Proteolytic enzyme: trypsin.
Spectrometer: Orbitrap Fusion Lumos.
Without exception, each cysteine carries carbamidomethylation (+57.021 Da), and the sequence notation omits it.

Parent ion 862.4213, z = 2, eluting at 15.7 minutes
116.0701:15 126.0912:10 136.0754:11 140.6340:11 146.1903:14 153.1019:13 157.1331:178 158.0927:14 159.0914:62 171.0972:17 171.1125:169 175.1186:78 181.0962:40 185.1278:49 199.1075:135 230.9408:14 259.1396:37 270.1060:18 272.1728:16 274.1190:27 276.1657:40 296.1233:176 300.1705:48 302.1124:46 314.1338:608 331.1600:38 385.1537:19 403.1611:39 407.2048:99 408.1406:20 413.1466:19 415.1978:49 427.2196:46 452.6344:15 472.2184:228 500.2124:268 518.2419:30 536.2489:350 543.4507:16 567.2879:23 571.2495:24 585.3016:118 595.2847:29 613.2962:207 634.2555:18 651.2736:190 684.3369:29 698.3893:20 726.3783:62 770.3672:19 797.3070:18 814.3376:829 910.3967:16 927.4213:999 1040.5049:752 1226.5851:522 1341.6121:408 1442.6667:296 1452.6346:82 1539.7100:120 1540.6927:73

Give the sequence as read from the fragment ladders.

Precursor record: m/z 862.4213 | charge 2+ | neutral mass 1722.828 Da.

The y ions, taken from the C-terminus, build up from water plus a proton (19.018):
y1 175.1186: +156.1008 = R
y2 276.1657: +101.0471 = T
y3 407.2048: +131.0391 = M
y4 536.2489: +129.0441 = E
y5 651.2736: +115.0247 = D
y6 814.3376: +163.0640 = Y
y7 927.4213: +113.0837 = L/I
y8 1040.5049: +113.0836 = L/I
y9 1226.5851: +186.0802 = W
y10 1341.6121: +115.0270 = D
y11 1442.6667: +101.0546 = T
y12 1539.7100: +97.0433 = P
Step from the final y ion to the whole peptide (MH+): 184.13 = perhaps A + L/I (order unknown)

b-ion ladder, read starting at the N-terminus, from a single proton (1.007):
b2 185.1278: +184.1205 = perhaps A + L/I (order unknown)
b 684.3369: +499.2091 = a gap, not read here

From these steps alone: {184.1205}PTDWLLYDEMTR. Leu and Ile weigh the same, so both are written L.

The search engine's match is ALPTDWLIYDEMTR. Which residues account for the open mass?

AL accounts for the 184.1205 gap (calc. 184.121).
Calculated mass 1722.829 Da; observed 1722.828 Da.

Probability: 0.99
Annotated peaks:
imm. Y 136.0754
a2 157.1331
y1-NH3 158.0927
imm. W 159.0914
int(PT-CO) 171.1125
y1 175.1186
int(PT-H2O) 181.0962
b2 185.1278
int(PT) 199.1075
y2-NH3 259.1396
int(WL-CO) 272.1728
int(DW-CO) 274.1190
y2 276.1657
int(PTD-H2O) 296.1233
int(WL) 300.1705
int(DW) 302.1124
int(PTD) 314.1338
int(TDW) 403.1611
y3 407.2048
int(YDE) 408.1406
int(DWL) 415.1978
int(LPTD) 427.2196
int(PTDW) 500.2124
y4-H2O 518.2419
y4 536.2489
int(PTDWL) 613.2962
y5 651.2736
b6 684.3369
int(PTDWLI) 726.3783
y6-NH3 797.3070
y6 814.3376
y7-NH3 910.3967
y7 927.4213
y8 1040.5049
y9 1226.5851
y10 1341.6121
y11 1442.6667
y12 1539.7100